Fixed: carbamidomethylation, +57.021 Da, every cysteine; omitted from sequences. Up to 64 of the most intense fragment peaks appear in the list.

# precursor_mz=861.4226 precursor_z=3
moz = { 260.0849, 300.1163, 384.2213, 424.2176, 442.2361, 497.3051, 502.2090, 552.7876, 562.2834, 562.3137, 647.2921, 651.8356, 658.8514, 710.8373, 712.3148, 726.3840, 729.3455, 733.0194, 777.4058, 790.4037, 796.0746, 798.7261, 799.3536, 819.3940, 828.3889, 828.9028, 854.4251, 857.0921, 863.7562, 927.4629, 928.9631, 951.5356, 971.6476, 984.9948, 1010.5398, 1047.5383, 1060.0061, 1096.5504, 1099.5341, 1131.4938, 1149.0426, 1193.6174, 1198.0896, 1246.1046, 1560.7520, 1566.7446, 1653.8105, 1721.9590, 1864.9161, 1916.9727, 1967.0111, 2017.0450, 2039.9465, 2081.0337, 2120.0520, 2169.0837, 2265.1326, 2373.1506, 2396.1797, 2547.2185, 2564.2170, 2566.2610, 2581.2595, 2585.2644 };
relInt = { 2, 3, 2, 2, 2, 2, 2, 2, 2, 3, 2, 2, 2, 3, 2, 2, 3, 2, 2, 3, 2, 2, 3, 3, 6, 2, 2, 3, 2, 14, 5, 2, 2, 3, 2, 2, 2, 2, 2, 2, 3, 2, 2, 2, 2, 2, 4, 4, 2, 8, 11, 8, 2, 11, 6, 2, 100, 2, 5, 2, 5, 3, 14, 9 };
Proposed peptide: TSEPSNLSISDFSGIQDELHHLR
Chance of being right: 90%
Also possible: none
Modifications: none | Molecular formula: C110H172N32O40 | Mass error: +2.0 ppm | Explained intensity: 52% | Bonds covered: 10 of 22 | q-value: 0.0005 | Order not fixed by the main ion series: T1-S2, P4-S5, S8-I9, F12-I15, Q16-L19, H20-R23
Peak assignments: {"300.1163": "b3-H2O", "502.2090": "b5", "562.3137": "y4", "712.3148": "b7-NH3", "726.3840": "y12++", "729.3455": "b7", "798.7261": "y21+++", "799.3536": "b8-NH3", "927.4629": "y16++", "1047.5383": "y8", "1566.7446": "y13", "1653.8105": "y14", "1967.0111": "y17", "2081.0337": "y18", "2265.1326": "y20"}

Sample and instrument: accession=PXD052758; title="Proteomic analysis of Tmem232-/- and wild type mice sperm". The material is from Mus musculus. Sample conditions: material: sperm from caudal epididymis; time: 8 weeks old; multiplexed genotypes: Tmem232 knockout and wild type. Proteins were proteolysed with trypsin. The experiment used timsTOF Pro as its mass spectrometer. These are deconvoluted peaks, so an ion of higher charge, the precursor included, can appear at its 1+ m/z.